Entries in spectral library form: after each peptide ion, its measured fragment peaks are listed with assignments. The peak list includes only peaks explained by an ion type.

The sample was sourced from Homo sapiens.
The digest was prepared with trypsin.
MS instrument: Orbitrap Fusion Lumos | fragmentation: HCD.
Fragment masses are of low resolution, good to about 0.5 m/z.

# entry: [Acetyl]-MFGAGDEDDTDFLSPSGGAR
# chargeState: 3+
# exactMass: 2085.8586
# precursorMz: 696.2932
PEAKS
175.00 → 35 y1
321.07 → 53 b2
378.16 → 68 b3
446.20 → 26 y9++
447.14 → 41 y5
449.02 → 22 b4
544.16 → 65 y6
631.24 → 100 y7
632.39 → 48 y7 iso1
744.36 → 48 y8
745.28 → 22 y8 iso1
891.39 → 34 y9
END
Probability: 99%

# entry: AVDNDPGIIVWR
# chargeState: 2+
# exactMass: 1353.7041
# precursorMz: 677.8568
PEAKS
143.03 → 74 a2
156.99 → 9 y1-H2O
171.04 → 35 b2
175.11 → 41 y1
268.12 → 17 b3-H2O
286.19 → 14 b3
344.19 → 13 y2-NH3
361.20 → 17 y2
400.15 → 9 b4
421.09 → 22 y7++
460.27 → 26 y3
515.20 → 9 b5
573.30 → 31 y4
743.40 → 14 y6
840.48 → 100 y7
END
Probability: 99%